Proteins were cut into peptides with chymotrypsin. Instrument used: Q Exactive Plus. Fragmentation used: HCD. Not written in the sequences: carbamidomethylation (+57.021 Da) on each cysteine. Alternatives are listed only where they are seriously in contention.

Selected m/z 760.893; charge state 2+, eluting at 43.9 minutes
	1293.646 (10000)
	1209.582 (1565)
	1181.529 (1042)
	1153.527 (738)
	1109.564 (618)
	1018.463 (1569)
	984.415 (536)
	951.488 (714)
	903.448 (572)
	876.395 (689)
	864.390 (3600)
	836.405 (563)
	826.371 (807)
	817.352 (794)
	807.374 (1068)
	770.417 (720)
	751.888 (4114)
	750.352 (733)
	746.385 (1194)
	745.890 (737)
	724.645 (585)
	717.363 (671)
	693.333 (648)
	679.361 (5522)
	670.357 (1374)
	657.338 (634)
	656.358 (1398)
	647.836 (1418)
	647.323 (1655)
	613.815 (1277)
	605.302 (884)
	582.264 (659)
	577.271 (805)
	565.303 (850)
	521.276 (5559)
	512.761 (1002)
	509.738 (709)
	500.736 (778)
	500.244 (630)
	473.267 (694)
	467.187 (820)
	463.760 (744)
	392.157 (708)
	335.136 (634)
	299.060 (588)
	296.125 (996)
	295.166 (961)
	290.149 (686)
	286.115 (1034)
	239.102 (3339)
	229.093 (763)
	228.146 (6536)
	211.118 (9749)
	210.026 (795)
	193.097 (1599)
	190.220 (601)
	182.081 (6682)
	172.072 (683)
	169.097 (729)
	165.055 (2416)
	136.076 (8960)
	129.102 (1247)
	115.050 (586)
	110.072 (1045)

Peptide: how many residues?
A total of 14 residues.

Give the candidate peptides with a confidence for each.
ARPSSASIRDANLY (confidence 99%)

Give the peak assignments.
- y1, 182.08
- y2, 295.17
- y8, 951.49
- y10, 1109.56
- y12, 1293.65
- y12 2+, 647.32
- b2, 228.15
- b7, 657.34
- b8, 770.42
- b9 2+, 463.76
- b10 2+, 521.28
- b12 2+, 613.82
- b13 2+, 670.36
- b2-NH3, 211.12
- b10-NH3 2+, 512.76
- b12-NH3, 1209.58
- b12-NH3 2+, 605.30
- precursor-H2O 2+, 751.89
- imm(Y), 136.08

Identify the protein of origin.
ELAV-like protein 4 (ELAVL4, P26378), residues 127 to 140 (not unique: other genes encoding it, 2).

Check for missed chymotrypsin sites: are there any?
Cleavage did not occur after L13; the total is 1.

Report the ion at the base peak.
m/z 1293.646 is y12: the last 12 residues (PSSASIRDANLY), charge 1+.